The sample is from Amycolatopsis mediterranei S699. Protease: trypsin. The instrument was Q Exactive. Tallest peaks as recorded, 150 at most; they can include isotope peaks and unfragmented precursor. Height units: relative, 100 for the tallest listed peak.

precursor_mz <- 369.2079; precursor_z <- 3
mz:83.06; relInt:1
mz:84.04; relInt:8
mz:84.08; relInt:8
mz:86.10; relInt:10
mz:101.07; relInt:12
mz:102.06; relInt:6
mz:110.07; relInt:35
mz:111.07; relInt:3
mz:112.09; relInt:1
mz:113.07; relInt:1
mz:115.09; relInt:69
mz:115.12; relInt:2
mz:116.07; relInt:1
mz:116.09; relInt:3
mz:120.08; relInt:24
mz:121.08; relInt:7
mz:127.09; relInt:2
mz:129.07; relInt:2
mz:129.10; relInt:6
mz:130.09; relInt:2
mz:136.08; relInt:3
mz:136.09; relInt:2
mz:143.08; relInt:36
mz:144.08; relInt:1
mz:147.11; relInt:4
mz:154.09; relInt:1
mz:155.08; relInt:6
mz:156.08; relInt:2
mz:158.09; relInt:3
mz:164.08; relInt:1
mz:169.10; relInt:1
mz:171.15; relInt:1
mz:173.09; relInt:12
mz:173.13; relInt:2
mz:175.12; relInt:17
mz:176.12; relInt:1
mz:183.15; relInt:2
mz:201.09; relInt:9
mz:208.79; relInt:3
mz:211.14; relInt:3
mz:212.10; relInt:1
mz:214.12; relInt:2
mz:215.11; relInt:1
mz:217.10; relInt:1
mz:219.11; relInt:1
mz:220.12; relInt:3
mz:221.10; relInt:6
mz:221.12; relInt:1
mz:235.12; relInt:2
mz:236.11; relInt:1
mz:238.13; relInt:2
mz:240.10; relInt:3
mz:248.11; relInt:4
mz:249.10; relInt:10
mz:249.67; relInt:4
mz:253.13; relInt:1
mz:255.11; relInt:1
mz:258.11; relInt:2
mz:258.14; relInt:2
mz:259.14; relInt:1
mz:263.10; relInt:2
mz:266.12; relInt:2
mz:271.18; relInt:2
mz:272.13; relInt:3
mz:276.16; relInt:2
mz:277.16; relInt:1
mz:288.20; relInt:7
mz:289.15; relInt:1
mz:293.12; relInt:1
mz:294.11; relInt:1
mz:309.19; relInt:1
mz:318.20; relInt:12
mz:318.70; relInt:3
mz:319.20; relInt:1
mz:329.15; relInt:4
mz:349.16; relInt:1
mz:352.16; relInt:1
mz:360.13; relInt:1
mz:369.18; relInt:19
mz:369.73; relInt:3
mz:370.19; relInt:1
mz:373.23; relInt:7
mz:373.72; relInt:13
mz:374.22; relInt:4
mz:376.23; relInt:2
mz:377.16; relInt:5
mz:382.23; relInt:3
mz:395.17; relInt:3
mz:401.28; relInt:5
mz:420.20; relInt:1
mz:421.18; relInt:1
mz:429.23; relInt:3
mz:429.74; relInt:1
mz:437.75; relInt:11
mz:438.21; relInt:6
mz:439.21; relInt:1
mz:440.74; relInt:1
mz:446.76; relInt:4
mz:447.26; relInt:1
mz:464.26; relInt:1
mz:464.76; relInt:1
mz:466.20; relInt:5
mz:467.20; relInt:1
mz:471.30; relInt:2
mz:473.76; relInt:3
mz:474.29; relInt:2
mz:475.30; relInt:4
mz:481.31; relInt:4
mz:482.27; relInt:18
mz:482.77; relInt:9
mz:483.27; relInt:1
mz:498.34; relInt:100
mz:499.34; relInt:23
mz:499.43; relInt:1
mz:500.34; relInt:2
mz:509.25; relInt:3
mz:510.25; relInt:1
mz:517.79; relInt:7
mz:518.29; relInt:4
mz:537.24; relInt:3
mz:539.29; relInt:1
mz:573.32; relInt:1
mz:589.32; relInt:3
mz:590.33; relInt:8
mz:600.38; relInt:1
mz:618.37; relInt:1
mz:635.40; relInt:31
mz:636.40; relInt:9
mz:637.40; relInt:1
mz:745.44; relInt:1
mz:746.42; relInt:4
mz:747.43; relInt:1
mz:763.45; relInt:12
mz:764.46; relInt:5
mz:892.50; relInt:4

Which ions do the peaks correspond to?
y1 at 175.12, y2 at 288.20, y3 at 401.28, y4 at 498.34, y4++ at 249.67, y5 at 635.40, y5++ at 318.20, y6 at 763.45, y6++ at 382.23, y7 at 892.50, y7++ at 446.76, y8++ at 482.27, y9++ at 517.79, b2 at 143.08, b3 at 214.12, y1-NH3 at 158.09, y2-NH3 at 271.18, y4-NH3 at 481.31, y5-NH3 at 618.37, y6-NH3 at 746.42, y6-NH3++ at 373.72, y7-H2O++ at 437.75, y8-NH3++ at 473.76, a2 at 115.09, int. AE-CO at 173.09, int. PL-CO at 183.15, int. AE at 201.09, int. PL at 211.14, int. HP at 235.12, int. QH-CO at 238.13, int. EQ-H2O at 240.10, int. EQ at 258.11, int. QH at 266.12, int. AEQ at 329.15, int. EQH-H2O at 377.16, int. EQH at 395.17, int. AEQH at 466.20, imm. E-H2O at 84.04, imm. L/I at 86.10, imm. Q at 101.07, imm. E at 102.06, imm. H at 110.07, imm. R-NH3 at 112.09, imm. H M+1 at 111.07, a2 M+1 at 116.09, b2 M+1 at 144.08, y1 M+1 at 176.12, y5++ M+1 at 318.70, y5++ M+2 at 319.20, y6-NH3++ M+1 at 374.22, y7++ M+1 at 447.26, int. AEQH M+1 at 467.20, y8++ M+1 at 482.77, y8++ M+2 at 483.27, y4 M+1 at 499.34, y4 M+2 at 500.34, y9++ M+1 at 518.29, y5 M+1 at 636.40, y5 M+2 at 637.40, y6-NH3 M+1 at 747.43, y6 M+1 at 764.46

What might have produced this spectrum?
AAAEQHPLLR
Certainty: very strong
Lower-ranked matches: none

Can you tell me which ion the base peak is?
m/z: 498.34 | Ion: y4 | Description: the last 4 residues (PLLR), charge 1+

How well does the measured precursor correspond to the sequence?
The calculated m/z comes out at 369.2086, for an error of -1.9 ppm.